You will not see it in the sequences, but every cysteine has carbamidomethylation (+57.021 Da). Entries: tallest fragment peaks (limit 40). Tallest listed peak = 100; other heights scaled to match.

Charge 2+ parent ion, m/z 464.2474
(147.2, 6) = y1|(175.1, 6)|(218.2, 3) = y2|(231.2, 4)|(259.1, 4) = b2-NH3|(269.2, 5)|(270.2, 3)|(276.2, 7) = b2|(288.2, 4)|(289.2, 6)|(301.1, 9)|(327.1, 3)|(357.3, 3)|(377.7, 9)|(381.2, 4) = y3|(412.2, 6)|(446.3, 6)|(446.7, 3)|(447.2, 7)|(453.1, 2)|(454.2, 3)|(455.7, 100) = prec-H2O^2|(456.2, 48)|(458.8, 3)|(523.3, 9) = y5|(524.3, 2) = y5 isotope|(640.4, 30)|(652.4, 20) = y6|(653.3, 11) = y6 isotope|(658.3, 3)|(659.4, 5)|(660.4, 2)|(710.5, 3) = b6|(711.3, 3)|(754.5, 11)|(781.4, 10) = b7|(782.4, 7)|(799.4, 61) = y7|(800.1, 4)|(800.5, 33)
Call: KFEAAYAK
Assignment confidence: 99%
Modifications: none
Elemental formula: C44H66N10O12
Calculated mass: 926.4862 Da
Mass error: -6.4 ppm
Intensity explained: 51%
Bond coverage: 6 of 7
Protein match: Adenosylhomocysteinase (AB1Y20_002064, A0AB34J6W0)
Measured neutral mass: 926.480 Da
Residues whose order the peaks leave open: none

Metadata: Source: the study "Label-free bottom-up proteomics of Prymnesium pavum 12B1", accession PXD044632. Source organism: Prymnesium parvum. Conditions of this sample: strain: 12B1; material: lyophilized cell pellet; extract: tryptic peptides (urea/SDS lysate). The digestion used trypsin. Acquired on Orbitrap Fusion with CID. Fragment m/z values are accurate only to about 0.5.